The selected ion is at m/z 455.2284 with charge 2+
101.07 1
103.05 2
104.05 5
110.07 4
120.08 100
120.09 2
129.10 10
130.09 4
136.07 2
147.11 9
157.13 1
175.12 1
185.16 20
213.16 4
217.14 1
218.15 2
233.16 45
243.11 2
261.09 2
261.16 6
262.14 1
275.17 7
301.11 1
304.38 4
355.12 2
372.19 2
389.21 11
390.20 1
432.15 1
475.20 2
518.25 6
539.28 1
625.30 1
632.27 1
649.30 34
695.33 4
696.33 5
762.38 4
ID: FIMENGAK
Estimated confidence: very high
Modified residues: none
Molecular formula: C40H64N10O12S
Monoisotopic mass: 908.4426 Da
Precursor mass error: -0.4 ppm
Bond coverage: 7 of 7
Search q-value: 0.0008
Order not shown by the fragments: none
Fragment annotation: {"y1": 147.11, "y2": 218.15, "y3": 275.17, "y4": 389.21, "y5": 518.25, "y6": 649.30, "y7": 762.38, "b2": 261.16, "y1-18": 129.10, "y1-17": 130.09, "y4-17": 372.19, "y6-17": 632.27, "a2": 233.16, "int NGA": 243.11, "int ME": 261.09, "int ENG": 301.11, "Imm-M": 104.05, "Imm-F": 120.08}

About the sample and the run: The specimen is from Prorocentrum donghaiense. Sample details: material: cells (field phytoplankton); setting: coastal sea, dinoflagellate bloom area; extract: tryptic peptides, high-pH reversed-phase fraction. Digestion enzyme: trypsin. The spectra come from Q Exactive HF, and fragmentation was by HCD.